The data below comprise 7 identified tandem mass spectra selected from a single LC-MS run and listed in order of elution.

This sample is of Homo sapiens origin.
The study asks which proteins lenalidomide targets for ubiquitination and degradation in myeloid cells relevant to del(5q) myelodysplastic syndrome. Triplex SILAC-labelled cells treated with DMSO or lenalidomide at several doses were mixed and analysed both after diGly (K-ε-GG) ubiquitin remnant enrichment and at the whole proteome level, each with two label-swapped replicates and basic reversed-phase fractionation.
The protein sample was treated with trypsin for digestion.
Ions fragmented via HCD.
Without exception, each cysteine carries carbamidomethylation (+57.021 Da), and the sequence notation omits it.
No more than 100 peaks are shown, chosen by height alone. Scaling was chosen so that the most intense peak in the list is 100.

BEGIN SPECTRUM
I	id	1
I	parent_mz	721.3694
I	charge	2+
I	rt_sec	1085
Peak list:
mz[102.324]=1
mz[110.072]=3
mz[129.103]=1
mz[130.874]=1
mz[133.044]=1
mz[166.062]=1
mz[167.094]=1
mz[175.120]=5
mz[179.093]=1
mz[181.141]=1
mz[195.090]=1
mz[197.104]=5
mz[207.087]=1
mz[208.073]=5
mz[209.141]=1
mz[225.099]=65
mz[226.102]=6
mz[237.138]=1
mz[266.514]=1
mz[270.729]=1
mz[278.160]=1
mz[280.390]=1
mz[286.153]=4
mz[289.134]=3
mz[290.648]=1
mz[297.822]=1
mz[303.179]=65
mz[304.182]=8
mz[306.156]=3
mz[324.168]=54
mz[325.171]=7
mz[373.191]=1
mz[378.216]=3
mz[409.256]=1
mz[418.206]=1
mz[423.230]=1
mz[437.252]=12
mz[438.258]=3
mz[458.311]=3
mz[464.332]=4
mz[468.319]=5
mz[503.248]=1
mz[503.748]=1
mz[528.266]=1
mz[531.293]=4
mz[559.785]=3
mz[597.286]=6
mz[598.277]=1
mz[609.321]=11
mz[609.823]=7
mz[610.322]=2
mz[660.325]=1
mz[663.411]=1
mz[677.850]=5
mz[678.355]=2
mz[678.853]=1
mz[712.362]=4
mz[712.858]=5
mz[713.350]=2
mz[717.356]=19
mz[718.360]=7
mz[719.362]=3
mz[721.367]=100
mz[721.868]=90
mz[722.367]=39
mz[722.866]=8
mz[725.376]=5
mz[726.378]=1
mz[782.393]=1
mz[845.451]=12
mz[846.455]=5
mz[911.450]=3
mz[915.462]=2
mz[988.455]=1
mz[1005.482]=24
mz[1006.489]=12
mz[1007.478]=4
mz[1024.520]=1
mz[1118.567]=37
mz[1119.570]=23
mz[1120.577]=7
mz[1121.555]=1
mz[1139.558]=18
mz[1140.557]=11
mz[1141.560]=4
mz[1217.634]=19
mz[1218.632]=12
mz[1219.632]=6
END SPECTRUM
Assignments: imm(H) at 110.072; imm(C(cam)) at 133.044; y1 at 175.120; a2 at 197.104; b2-H2O at 207.087; b2 at 225.099; b2 13C at 226.102; y2-NH3 at 286.153; int CK at 289.134; y2 at 303.179; y2 13C at 304.182; b3-H2O at 306.156; b3 at 324.168; b3 13C at 325.171; int VLC at 373.191; a4 at 409.256; y3 at 418.206; y7²⁺ at 423.230; b4 at 437.252; b4 13C at 438.258; y8²⁺ at 503.248; y8²⁺ 13C at 503.748; y4 at 531.293; y9²⁺ at 559.785; b5 at 597.286; y10²⁺ at 609.321; y10²⁺ 13C at 609.823; y10²⁺ 13C2 at 610.322; y11²⁺ at 677.850; y11²⁺ 13C at 678.355; y11²⁺ 13C2 at 678.853; prec-H2O²⁺ at 712.362; prec-NH3²⁺ at 712.858; y6 at 717.356; y6 13C at 718.360; y6 13C2 at 719.362; prec²⁺ at 721.367; prec²⁺ 13C at 721.868; prec²⁺ 13C2 at 722.367; prec²⁺ 13C3 at 722.866; b6 at 725.376; b6 13C at 726.378; b7 at 782.393; y7 at 845.451; y7 13C at 846.455; b8 at 911.450; y8-NH3 at 988.455; y8 at 1005.482; y8 13C at 1006.489; b9 at 1024.520; y9 at 1118.567; y9 13C at 1119.570; y9 13C2 at 1120.577; b10-H2O at 1121.555; b10 at 1139.558; b10 13C at 1140.557; b10 13C2 at 1141.560; y10 at 1217.634; y10 13C at 1218.632; y10 13C2 at 1219.632
Sequence: SHVLCKGELDQR
Estimated confidence: 99%
Lower-ranked matches: none found
Molecular formula: C59H100N20O20S
Stretches of unproven order: none

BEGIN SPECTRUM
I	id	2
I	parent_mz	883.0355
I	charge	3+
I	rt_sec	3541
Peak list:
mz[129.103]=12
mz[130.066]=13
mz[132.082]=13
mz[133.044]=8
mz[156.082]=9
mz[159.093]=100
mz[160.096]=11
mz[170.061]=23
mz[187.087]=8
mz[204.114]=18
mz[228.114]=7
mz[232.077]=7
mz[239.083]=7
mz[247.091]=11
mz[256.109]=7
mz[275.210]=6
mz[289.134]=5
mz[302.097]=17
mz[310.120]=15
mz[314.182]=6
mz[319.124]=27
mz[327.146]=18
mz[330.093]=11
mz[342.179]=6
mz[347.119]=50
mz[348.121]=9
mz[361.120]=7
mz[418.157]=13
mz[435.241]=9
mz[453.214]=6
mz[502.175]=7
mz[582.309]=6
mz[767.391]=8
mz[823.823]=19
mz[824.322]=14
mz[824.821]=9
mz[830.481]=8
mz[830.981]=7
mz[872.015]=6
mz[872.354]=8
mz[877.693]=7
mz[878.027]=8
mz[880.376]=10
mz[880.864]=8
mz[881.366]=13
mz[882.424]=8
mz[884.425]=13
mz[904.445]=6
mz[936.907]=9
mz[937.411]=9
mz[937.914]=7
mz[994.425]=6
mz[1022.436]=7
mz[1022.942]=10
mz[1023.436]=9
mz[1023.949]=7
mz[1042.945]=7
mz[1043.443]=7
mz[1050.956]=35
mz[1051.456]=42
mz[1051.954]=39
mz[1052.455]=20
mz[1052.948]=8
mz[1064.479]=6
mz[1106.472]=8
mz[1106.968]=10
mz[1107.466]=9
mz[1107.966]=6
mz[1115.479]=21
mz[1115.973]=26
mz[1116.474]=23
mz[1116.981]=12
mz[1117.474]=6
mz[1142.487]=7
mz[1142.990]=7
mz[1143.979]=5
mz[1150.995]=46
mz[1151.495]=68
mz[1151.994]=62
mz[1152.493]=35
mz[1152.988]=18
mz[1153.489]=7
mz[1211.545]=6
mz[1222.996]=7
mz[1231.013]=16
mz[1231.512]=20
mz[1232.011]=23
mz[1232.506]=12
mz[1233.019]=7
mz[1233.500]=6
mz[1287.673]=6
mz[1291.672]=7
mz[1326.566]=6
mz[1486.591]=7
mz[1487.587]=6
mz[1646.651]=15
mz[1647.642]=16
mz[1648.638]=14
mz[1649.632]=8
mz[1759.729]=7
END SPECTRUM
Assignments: y1-H2O at 129.103; imm(C(cam)) at 133.044; imm(W) at 159.093; imm(W) 13C at 160.096; int CA at 232.077; y2 at 275.210; int CK at 289.134; a2 at 319.124; int GGNL at 342.179; b2 at 347.119; b2 13C at 348.121; int CAE at 361.120; b3 at 418.157; y3 at 435.241; y4 at 582.309; y6 at 767.391; y12²⁺ at 823.823; y12²⁺ 13C at 824.322; y12²⁺ 13C2 at 824.821; y13²⁺ at 880.376; y7 at 904.445; y14²⁺ at 936.907; y14²⁺ 13C at 937.411; y14²⁺ 13C2 at 937.914; y16²⁺ at 1022.436; y16²⁺ 13C at 1022.942; y16²⁺ 13C2 at 1023.436; y17²⁺ at 1050.956; y17²⁺ 13C at 1051.456; y17²⁺ 13C2 at 1051.954; y17²⁺ 13C3 at 1052.455; y8 at 1064.479; y18-H2O²⁺ at 1106.472; y18-H2O²⁺ 13C at 1106.968; y18-H2O²⁺ 13C2 at 1107.466; y18-H2O²⁺ 13C3 at 1107.966; y18²⁺ at 1115.479; y18²⁺ 13C at 1115.973; y18²⁺ 13C2 at 1116.474; y18²⁺ 13C3 at 1116.981; y19-NH3²⁺ at 1142.487; y19-NH3²⁺ 13C at 1142.990; y19²⁺ at 1150.995; y19²⁺ 13C at 1151.495; y19²⁺ 13C2 at 1151.994; y19²⁺ 13C3 at 1152.493; y9 at 1211.545; y20²⁺ at 1231.013; y20²⁺ 13C at 1231.512; y20²⁺ 13C2 at 1232.011; y20²⁺ 13C3 at 1232.506; y10 at 1326.566; y11 at 1486.591; y11 13C at 1487.587; y12 at 1646.651; y12 13C at 1647.642; y12 13C2 at 1648.638; y12 13C3 at 1649.632; y13 at 1759.729
Sequence: WCAEGGNLICCDFCHNAFCKK
Estimated confidence: 99%
Lower-ranked matches: none found
Molecular formula: C111H163N33O33S5
Stretches of unproven order: G6-N7, N16-A17

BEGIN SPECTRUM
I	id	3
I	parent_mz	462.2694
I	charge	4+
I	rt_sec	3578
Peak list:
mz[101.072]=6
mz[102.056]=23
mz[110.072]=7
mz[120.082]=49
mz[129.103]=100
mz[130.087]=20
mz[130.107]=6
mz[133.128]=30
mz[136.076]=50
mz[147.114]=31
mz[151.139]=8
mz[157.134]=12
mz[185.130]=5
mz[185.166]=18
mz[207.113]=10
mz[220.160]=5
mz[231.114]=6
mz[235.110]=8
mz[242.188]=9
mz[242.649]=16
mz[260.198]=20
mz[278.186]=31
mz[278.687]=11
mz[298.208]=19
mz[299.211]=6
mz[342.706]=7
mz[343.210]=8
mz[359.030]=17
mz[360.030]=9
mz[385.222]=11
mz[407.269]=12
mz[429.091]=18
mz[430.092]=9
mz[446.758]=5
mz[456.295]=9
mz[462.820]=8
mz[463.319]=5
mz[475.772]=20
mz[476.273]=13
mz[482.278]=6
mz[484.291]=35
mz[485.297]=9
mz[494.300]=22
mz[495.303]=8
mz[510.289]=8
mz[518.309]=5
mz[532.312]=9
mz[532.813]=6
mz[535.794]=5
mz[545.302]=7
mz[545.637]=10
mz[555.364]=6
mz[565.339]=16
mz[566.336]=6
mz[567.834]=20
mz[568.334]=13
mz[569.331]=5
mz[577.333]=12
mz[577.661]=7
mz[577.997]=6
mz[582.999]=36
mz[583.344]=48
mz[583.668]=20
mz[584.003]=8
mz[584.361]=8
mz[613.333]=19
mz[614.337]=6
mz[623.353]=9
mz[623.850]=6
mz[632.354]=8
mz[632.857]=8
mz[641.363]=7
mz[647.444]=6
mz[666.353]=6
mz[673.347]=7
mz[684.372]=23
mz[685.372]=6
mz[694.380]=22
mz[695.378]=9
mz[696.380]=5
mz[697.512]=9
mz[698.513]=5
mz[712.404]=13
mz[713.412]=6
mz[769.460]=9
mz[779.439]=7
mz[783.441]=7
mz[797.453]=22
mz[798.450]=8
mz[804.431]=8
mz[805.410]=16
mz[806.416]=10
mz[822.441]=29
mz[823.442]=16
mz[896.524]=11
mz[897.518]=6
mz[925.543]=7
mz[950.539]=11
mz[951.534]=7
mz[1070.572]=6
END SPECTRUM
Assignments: imm(Q) at 101.072; imm(E) at 102.056; imm(F) at 120.082; y1-H2O at 129.103; y1-NH3 at 130.087; y1-H2O 13C at 130.107; y1 at 147.114; int AL-CO at 157.134; int AL at 185.130; a2 at 185.166; int SF-CO at 207.113; int SF at 235.110; y2-H2O at 242.188; b4²⁺ at 242.649; y2 at 260.198; int LRD at 385.222; y3 at 407.269; a4 at 456.295; y8²⁺ at 475.772; y8²⁺ 13C at 476.273; b4 at 484.291; b4 13C at 485.297; y4 at 494.300; y4 13C at 495.303; y9²⁺ at 532.312; y9²⁺ 13C at 532.813; y14³⁺ at 545.302; y14³⁺ 13C at 545.637; y5 at 565.339; y10²⁺ at 567.834; y10²⁺ 13C at 568.334; y15³⁺ at 582.999; y11-H2O²⁺ at 623.353; y11-H2O²⁺ 13C at 623.850; y11²⁺ at 632.354; y11²⁺ 13C at 632.857; b11²⁺ at 641.363; y6 at 694.380; y6 13C at 695.378; y6 13C2 at 696.380; b6 at 712.404; b6 13C at 713.412; b7 at 783.441; y7-H2O at 804.431; y7-NH3 at 805.410; y7-NH3 13C at 806.416; y7 at 822.441; y7 13C at 823.442; b8 at 896.524; y8 at 950.539; y8 13C at 951.534
Sequence: VLRDVEALKQEASFLK
Estimated confidence: 99%
Lower-ranked matches: none found
Molecular formula: C83H140N22O25
Stretches of unproven order: R3-D4

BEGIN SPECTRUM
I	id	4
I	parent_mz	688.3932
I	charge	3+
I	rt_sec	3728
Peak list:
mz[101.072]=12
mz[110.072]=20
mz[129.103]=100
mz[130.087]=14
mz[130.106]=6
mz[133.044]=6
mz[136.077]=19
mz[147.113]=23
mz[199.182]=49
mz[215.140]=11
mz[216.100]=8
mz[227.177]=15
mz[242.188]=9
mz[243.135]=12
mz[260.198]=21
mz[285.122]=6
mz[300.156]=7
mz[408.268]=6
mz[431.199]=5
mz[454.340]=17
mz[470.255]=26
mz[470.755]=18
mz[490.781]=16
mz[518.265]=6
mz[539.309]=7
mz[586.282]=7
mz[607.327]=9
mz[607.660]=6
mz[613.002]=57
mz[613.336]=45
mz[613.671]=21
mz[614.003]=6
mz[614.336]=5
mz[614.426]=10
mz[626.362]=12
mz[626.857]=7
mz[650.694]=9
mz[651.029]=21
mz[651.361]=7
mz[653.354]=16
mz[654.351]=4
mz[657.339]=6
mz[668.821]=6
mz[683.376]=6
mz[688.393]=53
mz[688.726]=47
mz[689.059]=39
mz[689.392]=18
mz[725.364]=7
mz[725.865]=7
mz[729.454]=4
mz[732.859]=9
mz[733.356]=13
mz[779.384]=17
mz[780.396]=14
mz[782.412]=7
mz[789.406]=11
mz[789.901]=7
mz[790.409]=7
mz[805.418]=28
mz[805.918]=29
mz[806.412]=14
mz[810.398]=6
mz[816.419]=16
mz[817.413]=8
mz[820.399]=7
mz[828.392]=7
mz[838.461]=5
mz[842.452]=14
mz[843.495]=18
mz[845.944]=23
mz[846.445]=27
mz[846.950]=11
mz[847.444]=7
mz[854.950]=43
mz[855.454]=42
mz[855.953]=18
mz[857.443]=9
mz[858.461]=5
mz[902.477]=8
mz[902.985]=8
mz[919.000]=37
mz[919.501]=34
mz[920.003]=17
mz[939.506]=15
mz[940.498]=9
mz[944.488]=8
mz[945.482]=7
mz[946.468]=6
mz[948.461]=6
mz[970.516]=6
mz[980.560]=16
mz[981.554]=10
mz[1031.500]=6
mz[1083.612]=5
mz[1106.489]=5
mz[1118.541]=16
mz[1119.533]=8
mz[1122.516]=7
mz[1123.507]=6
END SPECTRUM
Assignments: imm(Q) at 101.072; imm(H) at 110.072; y1-H2O at 129.103; y1-NH3 at 130.087; y1-H2O 13C at 130.106; y1 at 147.113; a2 at 199.182; b2 at 227.177; y2-H2O at 242.188; y2 at 260.198; b4 at 454.340; y8²⁺ at 490.781; y16³⁺ at 613.002; y16³⁺ 13C at 613.336; y16³⁺ 13C2 at 613.671; y16³⁺ 13C3 at 614.003; y5 at 614.426; y11²⁺ at 626.362; y17³⁺ at 650.694; y17³⁺ 13C at 651.029; y17³⁺ 13C2 at 651.361; prec³⁺ at 688.393; prec³⁺ 13C at 688.726; prec³⁺ 13C2 at 689.059; prec³⁺ 13C3 at 689.392; b13²⁺ at 725.364; b13²⁺ 13C at 725.865; y6 at 729.454; y14²⁺ at 805.418; y14²⁺ 13C at 805.918; y14²⁺ 13C2 at 806.412; y7 at 843.495; b15²⁺ at 845.944; y15-NH3²⁺ at 846.445; y15-NH3²⁺ 13C at 846.950; y15²⁺ at 854.950; y15²⁺ 13C at 855.454; y15²⁺ 13C2 at 855.953; b16²⁺ at 902.477; b16²⁺ 13C at 902.985; y16²⁺ at 919.000; y16²⁺ 13C at 919.501; y16²⁺ 13C2 at 920.003; b9 at 970.516; y8 at 980.560; b10 at 1083.612
Sequence: LLKVDQDSALHNDLQILK
Estimated confidence: 99%
Lower-ranked matches: none found
Molecular formula: C91H155N25O29
Stretches of unproven order: D5-D7, S8-A9, L14-Q15

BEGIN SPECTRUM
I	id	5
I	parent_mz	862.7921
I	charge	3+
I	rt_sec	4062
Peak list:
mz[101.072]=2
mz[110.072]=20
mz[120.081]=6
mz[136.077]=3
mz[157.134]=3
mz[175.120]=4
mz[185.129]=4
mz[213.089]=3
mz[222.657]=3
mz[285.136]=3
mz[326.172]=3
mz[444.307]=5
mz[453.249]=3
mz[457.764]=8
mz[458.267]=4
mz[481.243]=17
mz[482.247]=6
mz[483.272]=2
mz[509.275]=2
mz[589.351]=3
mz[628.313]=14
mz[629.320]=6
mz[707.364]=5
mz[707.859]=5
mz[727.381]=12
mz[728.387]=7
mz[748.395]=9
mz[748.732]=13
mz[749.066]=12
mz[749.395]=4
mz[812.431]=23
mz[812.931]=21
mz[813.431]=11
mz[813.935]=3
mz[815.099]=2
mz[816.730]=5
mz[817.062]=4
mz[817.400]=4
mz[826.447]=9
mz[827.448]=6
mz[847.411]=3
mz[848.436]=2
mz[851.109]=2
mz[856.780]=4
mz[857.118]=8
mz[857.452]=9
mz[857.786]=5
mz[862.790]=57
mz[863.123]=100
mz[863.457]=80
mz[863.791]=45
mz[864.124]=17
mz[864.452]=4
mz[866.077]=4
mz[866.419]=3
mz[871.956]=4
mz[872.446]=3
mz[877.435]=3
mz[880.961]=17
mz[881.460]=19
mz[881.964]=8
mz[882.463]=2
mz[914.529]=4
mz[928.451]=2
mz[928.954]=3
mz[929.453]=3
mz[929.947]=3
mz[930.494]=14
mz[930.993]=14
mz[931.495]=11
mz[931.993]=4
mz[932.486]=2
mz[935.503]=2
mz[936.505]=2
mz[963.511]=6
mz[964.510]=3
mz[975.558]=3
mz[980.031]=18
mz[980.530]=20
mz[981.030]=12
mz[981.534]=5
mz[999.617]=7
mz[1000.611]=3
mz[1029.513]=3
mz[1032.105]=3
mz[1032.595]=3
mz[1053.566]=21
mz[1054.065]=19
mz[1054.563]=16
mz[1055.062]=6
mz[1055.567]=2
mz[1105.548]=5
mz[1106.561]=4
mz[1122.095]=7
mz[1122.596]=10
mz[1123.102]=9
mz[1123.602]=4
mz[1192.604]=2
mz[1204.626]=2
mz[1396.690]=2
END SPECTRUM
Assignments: imm(Q) at 101.072; imm(H) at 110.072; imm(F) at 120.081; y1 at 175.120; b2-H2O at 213.089; y3²⁺ at 222.657; int HF at 285.136; b3-H2O at 326.172; y3 at 444.307; a4 at 453.249; y7²⁺ at 457.764; y7²⁺ 13C at 458.267; b4 at 481.243; b4 13C at 482.247; int HFVV at 483.272; b5 at 628.313; b5 13C at 629.320; y12²⁺ at 707.364; y12²⁺ 13C at 707.859; b6 at 727.381; b6 13C at 728.387; y19³⁺ at 748.395; y19³⁺ 13C at 748.732; y19³⁺ 13C2 at 749.066; y19³⁺ 13C3 at 749.395; y14²⁺ at 812.431; y14²⁺ 13C at 812.931; y14²⁺ 13C2 at 813.431; y14²⁺ 13C3 at 813.935; y21³⁺ at 815.099; b7 at 826.447; b7 13C at 827.448; prec-H2O³⁺ at 856.780; prec-NH3³⁺ at 857.118; prec-NH3³⁺ 13C at 857.452; prec-NH3³⁺ 13C2 at 857.786; prec³⁺ at 862.790; prec³⁺ 13C at 863.123; prec³⁺ 13C2 at 863.457; prec³⁺ 13C3 at 863.791; y15-H2O²⁺ at 871.956; y15-NH3²⁺ at 872.446; y15²⁺ at 880.961; y15²⁺ 13C at 881.460; y15²⁺ 13C2 at 881.964; y15²⁺ 13C3 at 882.463; y7 at 914.529; y16²⁺ at 930.494; y16²⁺ 13C at 930.993; y16²⁺ 13C2 at 931.495; y16²⁺ 13C3 at 931.993; b8 at 963.511; b8 13C at 964.510; y17²⁺ at 980.031; y17²⁺ 13C at 980.530; y17²⁺ 13C2 at 981.030; y17²⁺ 13C3 at 981.534; y18²⁺ at 1053.566; y18²⁺ 13C at 1054.065; y18²⁺ 13C2 at 1054.563; y18²⁺ 13C3 at 1055.062; y19²⁺ at 1122.095; y19²⁺ 13C at 1122.596; y19²⁺ 13C2 at 1123.102; y19²⁺ 13C3 at 1123.602; y12-NH3 at 1396.690
Sequence: [Acetyl]-TSIHFVVHPLPGTEDQLNDRLR
Estimated confidence: 99%
Lower-ranked matches: none found
Molecular formula: C114H180N34O35
Stretches of unproven order: S2-I3, P9-L10, P11-D15, Q16-D19, R20-L21

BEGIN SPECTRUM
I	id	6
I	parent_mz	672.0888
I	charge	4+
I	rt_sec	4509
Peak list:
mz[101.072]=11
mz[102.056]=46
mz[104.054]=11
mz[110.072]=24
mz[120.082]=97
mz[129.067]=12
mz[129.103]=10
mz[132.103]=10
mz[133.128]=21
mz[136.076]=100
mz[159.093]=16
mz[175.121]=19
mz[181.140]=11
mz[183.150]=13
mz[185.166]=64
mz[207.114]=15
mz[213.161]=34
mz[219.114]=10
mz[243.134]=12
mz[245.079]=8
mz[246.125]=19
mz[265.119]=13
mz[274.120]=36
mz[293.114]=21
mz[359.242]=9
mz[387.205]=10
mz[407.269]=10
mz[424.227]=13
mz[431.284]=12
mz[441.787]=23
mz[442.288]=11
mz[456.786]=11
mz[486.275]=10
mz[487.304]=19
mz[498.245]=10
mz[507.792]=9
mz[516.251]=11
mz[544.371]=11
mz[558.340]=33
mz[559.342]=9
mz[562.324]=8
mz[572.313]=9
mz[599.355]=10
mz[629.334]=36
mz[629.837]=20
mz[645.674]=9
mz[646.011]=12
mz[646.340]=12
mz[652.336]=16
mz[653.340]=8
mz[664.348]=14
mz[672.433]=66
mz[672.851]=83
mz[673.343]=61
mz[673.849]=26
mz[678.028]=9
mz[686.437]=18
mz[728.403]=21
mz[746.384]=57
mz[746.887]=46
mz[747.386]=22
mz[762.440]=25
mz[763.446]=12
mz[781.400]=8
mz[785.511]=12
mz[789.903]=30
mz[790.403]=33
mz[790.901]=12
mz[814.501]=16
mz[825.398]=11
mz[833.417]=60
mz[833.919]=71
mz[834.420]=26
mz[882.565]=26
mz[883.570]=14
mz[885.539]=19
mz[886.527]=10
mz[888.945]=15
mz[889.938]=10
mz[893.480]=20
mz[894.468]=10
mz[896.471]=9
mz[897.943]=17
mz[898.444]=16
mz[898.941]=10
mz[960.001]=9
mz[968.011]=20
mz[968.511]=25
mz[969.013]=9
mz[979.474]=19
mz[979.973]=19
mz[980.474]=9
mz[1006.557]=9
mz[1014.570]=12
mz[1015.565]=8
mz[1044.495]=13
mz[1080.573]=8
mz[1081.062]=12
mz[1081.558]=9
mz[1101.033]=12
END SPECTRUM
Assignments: imm(Q) at 101.072; imm(E) at 102.056; imm(F) at 120.082; imm(Y) at 136.076; imm(W) at 159.093; y1 at 175.121; a2 at 185.166; b2 at 213.161; int LE at 243.134; int SW-CO at 246.125; int EY-CO at 265.119; int SW at 274.120; int EY at 293.114; y3 at 359.242; int SWL at 387.205; b4 at 486.275; y4 at 487.304; y9²⁺ at 507.792; int SWLE at 516.251; y5 at 558.340; y5 13C at 559.342; y10²⁺ at 572.313; b5 at 599.355; y11²⁺ at 629.334; y11²⁺ 13C at 629.837; y6 at 686.437; b6 at 728.403; y13²⁺ at 746.384; y13²⁺ 13C at 746.887; y13²⁺ 13C2 at 747.386; y14-NH3²⁺ at 781.400; y14²⁺ at 789.903; y14²⁺ 13C at 790.403; y14²⁺ 13C2 at 790.901; y7 at 814.501; y15²⁺ at 833.417; y15²⁺ 13C at 833.919; y15²⁺ 13C2 at 834.420; y8 at 885.539; y16-H2O²⁺ at 888.945; y16²⁺ at 897.943; y16²⁺ 13C at 898.444; y16²⁺ 13C2 at 898.941; y17²⁺ at 979.474; y17²⁺ 13C at 979.973; y17²⁺ 13C2 at 980.474; y9 at 1014.570; y9 13C at 1015.565
Sequence: IVSWLEYESSFSNEEAQKAQALR
Estimated confidence: 99%
Lower-ranked matches: none found
Molecular formula: C119H181N31O40
Stretches of unproven order: I1-V2, S3-W4, F11-S12, A21-L22

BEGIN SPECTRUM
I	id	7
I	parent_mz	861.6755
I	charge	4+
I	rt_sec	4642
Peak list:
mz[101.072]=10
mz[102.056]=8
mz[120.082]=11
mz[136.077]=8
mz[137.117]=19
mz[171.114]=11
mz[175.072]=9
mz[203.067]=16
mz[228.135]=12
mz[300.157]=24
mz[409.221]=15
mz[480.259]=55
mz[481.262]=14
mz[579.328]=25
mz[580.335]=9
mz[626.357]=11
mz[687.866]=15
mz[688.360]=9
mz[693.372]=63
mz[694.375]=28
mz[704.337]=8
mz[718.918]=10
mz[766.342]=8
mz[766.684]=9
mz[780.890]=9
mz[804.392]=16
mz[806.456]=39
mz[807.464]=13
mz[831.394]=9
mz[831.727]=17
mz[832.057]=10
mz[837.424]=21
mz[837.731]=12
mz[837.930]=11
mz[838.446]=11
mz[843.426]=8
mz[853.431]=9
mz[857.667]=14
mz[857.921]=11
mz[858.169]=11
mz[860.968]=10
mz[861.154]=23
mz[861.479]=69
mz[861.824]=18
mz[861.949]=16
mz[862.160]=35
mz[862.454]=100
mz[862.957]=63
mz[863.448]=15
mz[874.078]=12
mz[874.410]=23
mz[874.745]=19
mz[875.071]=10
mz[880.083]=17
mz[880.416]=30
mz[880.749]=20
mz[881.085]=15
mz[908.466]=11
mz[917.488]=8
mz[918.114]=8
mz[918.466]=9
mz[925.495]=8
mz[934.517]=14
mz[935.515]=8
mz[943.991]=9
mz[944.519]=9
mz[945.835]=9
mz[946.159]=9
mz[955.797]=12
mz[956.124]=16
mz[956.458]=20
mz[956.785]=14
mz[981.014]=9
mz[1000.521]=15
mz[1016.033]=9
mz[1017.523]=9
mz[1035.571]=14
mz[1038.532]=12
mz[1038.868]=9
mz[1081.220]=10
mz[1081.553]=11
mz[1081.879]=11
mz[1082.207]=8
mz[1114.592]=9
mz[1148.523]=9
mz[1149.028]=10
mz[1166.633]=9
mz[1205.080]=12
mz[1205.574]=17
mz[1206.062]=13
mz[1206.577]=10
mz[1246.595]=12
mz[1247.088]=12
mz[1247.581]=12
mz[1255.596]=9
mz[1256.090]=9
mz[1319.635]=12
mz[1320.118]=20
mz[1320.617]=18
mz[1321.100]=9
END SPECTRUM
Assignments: imm(Q) at 101.072; imm(E) at 102.056; imm(F) at 120.082; imm(Y) at 136.077; int VA at 171.114; a2 at 175.072; b2 at 203.067; int LN at 228.135; y3 at 409.221; y4 at 480.259; y4 13C at 481.262; y5 at 579.328; y5 13C at 580.335; y13-NH3²⁺ at 687.866; y6 at 693.372; y6 13C at 694.375; y7 at 806.456; y7 13C at 807.464; y22³⁺ at 853.431; b22³⁺ at 880.083; b22³⁺ 13C at 880.416; b22³⁺ 13C2 at 880.749; b22³⁺ 13C3 at 881.085; y8-NH3 at 917.488; y8 at 934.517; y8 13C at 935.515; b24³⁺ at 955.797; b24³⁺ 13C at 956.124; b24³⁺ 13C2 at 956.458; b24³⁺ 13C3 at 956.785; y18²⁺ at 1016.033; y9 at 1035.571; y27³⁺ at 1081.220; y27³⁺ 13C at 1081.553; y27³⁺ 13C2 at 1081.879; y27³⁺ 13C3 at 1082.207; b19²⁺ at 1148.523; b19²⁺ 13C at 1149.028; b20²⁺ at 1205.080; b20²⁺ 13C at 1205.574; b21-H2O²⁺ at 1246.595; b21-H2O²⁺ 13C at 1247.088; b21-H2O²⁺ 13C2 at 1247.581; b21²⁺ at 1255.596; b21²⁺ 13C at 1256.090; b22²⁺ at 1319.635
Sequence: SDEDYLYREELAQFHRDGALTQLNVAFSR
Estimated confidence: 99%
Lower-ranked matches: none found
Molecular formula: C151H227N43O50
Stretches of unproven order: S1-D2, E3-Y7, R8-L11, A12-A19, F27-R29